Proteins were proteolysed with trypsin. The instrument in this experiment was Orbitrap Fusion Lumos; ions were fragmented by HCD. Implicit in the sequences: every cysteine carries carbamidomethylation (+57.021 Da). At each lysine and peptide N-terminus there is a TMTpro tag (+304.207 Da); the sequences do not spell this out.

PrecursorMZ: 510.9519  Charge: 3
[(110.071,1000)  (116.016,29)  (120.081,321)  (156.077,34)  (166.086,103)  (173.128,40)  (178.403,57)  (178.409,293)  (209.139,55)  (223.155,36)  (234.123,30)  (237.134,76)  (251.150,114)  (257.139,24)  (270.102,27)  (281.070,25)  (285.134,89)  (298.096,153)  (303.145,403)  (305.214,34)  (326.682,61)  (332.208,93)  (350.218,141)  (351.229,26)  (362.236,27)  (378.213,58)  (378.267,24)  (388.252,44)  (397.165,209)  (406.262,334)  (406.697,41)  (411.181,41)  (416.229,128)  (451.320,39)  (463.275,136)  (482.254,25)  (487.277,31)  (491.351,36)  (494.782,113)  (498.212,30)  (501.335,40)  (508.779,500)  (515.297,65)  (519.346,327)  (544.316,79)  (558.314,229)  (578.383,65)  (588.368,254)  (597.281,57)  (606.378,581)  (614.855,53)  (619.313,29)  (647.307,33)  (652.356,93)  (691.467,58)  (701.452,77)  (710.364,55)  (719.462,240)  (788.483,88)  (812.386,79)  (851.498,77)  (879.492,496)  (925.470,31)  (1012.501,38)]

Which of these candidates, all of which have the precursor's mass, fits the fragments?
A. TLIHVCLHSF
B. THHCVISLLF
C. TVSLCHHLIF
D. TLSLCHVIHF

TLSLCHVIHF, choice D. The number of matched b and y ions is 4 for A, 2 for B, 2 for C and 18 for D.

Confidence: 0.99
Peaks accounted for:
- imm(H), 110.071
- imm(F), 120.081
- y1, 166.086
- int(HV-CO), 209.139
- int(IH-CO), 223.155
- int(HV), 237.134
- int(IH), 251.150
- int(CH-CO), 270.102
- y2-H2O, 285.134
- int(CH), 298.096
- y2, 303.145
- intact tag, 305.214
- y5++, 326.682
- int(HVI), 350.218
- a1, 378.267
- int(CHV), 397.165
- b1, 406.262
- y6++, 406.697
- int(LCH), 411.181
- y3, 416.229
- int(HVIH), 487.277
- a2, 491.351
- int(SLCH), 498.212
- b2-H2O, 501.335
- b6++, 508.779
- y4, 515.297
- b2, 519.346
- b7++, 558.314
- a3, 578.383
- b3-H2O, 588.368
- b3, 606.378
- b8++, 614.855
- y5, 652.356
- a4, 691.467
- b4-H2O, 701.452
- b4, 719.462
- y6, 812.386
- a5, 851.498
- b5, 879.492
- y7, 925.470
- y8, 1012.501